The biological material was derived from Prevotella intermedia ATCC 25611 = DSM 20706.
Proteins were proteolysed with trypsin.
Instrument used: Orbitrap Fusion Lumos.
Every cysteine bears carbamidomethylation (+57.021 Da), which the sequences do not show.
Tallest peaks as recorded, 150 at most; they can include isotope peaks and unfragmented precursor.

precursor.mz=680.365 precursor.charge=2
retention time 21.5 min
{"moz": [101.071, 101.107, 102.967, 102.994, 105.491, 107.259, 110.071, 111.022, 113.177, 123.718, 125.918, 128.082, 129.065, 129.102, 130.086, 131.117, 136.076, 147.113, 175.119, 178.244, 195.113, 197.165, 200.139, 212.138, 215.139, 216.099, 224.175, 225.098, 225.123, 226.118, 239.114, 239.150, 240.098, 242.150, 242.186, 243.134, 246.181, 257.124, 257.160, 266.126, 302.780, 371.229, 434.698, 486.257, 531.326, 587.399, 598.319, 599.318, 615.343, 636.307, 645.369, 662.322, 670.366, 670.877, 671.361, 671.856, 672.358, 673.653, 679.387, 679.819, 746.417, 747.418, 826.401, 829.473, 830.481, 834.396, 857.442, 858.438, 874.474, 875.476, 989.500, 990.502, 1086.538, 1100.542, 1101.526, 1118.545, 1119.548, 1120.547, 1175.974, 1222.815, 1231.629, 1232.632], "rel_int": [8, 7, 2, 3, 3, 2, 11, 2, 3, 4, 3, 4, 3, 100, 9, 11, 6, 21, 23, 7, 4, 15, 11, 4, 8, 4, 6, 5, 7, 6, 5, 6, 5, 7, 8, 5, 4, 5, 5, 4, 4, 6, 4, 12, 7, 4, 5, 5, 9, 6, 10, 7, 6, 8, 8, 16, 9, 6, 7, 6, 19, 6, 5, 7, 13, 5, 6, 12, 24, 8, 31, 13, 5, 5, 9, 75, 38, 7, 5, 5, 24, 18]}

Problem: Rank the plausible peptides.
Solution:
- KIEDQTNGTVVR (0.99)

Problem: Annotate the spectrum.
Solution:
1118.545	y10
1119.548	y10 M+1
989.500	y9
874.474	y8
1231.629	y11
175.119	y1
746.417	y7
1232.632	y11 M+1
671.856	parent-NH3(2+)
990.502	y9 M+1
486.257	b4
645.369	y6
1101.526	y10-NH3
672.358	parent-NH3(2+) M+1
215.139	internal-IE-CO
671.361	parent-H2O(2+)
101.071	Q immonium
242.186	b2
875.476	y8 M+1
531.326	y5
1120.547	y10 M+2
101.107	a1
225.123	internal-IE-H2O
371.229	b3
224.175	b2-H2O
857.442	y8-NH3
747.418	y7 M+1
1086.538	b10
1100.542	y10-H2O
243.134	internal-IE
257.160	y2-NH3
216.099	internal-TN

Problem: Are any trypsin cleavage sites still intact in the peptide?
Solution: Yes: after K1 (1 in all).

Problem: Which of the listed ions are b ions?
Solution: b2, b3, b4 and b10.